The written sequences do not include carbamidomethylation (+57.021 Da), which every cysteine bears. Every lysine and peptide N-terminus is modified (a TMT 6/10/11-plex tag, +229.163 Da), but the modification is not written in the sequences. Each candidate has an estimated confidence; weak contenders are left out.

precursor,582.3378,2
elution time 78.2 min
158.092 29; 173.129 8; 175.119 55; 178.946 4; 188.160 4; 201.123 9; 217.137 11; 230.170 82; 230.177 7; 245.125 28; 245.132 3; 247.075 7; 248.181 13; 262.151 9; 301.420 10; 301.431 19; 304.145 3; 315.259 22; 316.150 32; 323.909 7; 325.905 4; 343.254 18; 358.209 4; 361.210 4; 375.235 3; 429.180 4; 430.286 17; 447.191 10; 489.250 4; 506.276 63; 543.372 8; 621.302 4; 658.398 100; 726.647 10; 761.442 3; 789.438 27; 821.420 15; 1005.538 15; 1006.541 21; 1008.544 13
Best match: ISLDMLSR
How sure: 99%
Other contenders: -
Modified residues: only the fixed ones
Elemental formula: C47[13C]4H91N12[15N]O15S
Calculated monoisotopic mass: 1162.6583 Da
Mass error: +2.4 ppm
Matched intensity: 79%
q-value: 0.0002
Protein: E3 ubiquitin-protein ligase LRSAM1 (Lrsam1, Q80ZI6)
Measured neutral mass: 1162.661 Da
Order not fixed by the main ion series: none
Fragment matches:
158.092 29 "y1-NH3"; 173.129 8 "int(SL-CO)"; 175.119 55 "y1"; 178.946 4 "none"; 188.160 4 "none"; 201.123 9 "int(SL)"; 217.137 11 "none"; 230.170 82 "cleaved tag"; 230.177 7 "none"; 245.125 28 "y2-NH3"; 245.132 3 "y4-NH3^2"; 247.075 7 "int(DM)"; 248.181 13 "none"; 262.151 9 "y2"; 301.420 10 "none"; 301.431 19 "none"; 304.145 3 "none"; 315.259 22 "a1"; 316.150 32 "int(SLD)"; 323.909 7 "none"; 325.905 4 "none"; 343.254 18 "b1"; 358.209 4 "y3-NH3"; 361.210 4 "none"; 375.235 3 "y3"; 429.180 4 "none"; 430.286 17 "b2"; 447.191 10 "int(SLDM)"; 489.250 4 "y4-NH3"; 506.276 63 "y4"; 543.372 8 "b3"; 621.302 4 "y5"; 658.398 100 "b4"; 726.647 10 "none"; 761.442 3 "a5"; 789.438 27 "b5"; 821.420 15 "y7"; 1005.538 15 "none"; 1006.541 21 "none"; 1008.544 13 "none"

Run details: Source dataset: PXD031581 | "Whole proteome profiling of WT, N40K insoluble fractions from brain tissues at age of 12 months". The origin of the sample is Mus musculus. Recorded for this sample: run type: fraction series; material: hippocampus; time: 12 months of age; extract: RIPA-insoluble fraction (8 M urea, 2% SDS); tmt mix: wild type and N40K transgenic; fraction: 25. Protease used: trypsin. Measured on Q Exactive HF (HCD).